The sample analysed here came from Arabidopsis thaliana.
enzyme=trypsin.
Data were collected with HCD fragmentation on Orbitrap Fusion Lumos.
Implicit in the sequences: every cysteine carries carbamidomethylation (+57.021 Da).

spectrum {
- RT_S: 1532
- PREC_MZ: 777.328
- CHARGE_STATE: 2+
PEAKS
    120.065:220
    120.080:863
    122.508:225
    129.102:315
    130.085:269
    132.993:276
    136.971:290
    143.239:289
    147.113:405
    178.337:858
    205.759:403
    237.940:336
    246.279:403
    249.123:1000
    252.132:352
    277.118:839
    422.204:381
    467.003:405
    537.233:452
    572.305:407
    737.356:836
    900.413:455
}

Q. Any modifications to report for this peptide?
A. Yes, modified as follows: oxidation on M4 and oxidation on M11.

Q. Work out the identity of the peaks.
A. {"y1 +K": 147.113, "y3 +QM[Oxidation]": 422.204, "y4 +D": 537.233, "y6 +TV": 737.356, "y7 +Y": 900.413, "b2 +FE": 277.118, "y1-H2O": 129.102, "y1-NH3": 130.085, "y5-CH4SO": 572.305, "a2": 249.123, "imm. F": 120.080}

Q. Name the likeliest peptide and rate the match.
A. FEEM[Oxidation]TYTVDQM[Oxidation]K
ID confidence: confident
Also possible: -

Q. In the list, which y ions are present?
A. y1, y3, y4, y6 and y7.

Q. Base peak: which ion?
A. m/z 249.123 is labelled a2, which refers to the first 2 residues (FE), charge 1+, minus CO.

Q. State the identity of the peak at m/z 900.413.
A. m/z 900.413 corresponds to y7, i.e. the last 7 residues (YTVDQMK), charge 1+.

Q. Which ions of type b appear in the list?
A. b2.